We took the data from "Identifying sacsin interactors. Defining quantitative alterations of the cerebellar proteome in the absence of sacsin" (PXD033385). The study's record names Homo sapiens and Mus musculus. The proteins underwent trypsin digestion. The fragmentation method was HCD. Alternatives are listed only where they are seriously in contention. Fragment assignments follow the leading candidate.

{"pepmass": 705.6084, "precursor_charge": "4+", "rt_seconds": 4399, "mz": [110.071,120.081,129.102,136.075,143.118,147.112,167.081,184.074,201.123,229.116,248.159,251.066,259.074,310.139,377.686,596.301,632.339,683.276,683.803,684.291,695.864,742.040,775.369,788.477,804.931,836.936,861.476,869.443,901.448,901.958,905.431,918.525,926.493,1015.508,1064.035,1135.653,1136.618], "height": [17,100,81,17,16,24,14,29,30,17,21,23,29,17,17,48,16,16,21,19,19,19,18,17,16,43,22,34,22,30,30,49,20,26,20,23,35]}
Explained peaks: imm. F 120.081; y1-H2O 129.102; b6 596.301; y13^2+ 836.936; b9 905.431; y14^2+ M+1 901.958; y16^2+ 1015.508; y1 147.112; y14^2+ 901.448; y2 248.159; y17^2+ 1064.035; y18^3+ 742.040; internal PPD 310.139; y13-CH4SO^2+ 804.931
Sequence: VPVGDQPPDIEFQIRDMLM[+15.9949]QFVTK (prob. 0.55); alternatively VPVGDQPPDIEFQIRDM[+15.9949]LMQFVTK (prob. 0.30)
Localization is not certain.
Precursor neutral mass: 2818.404 Da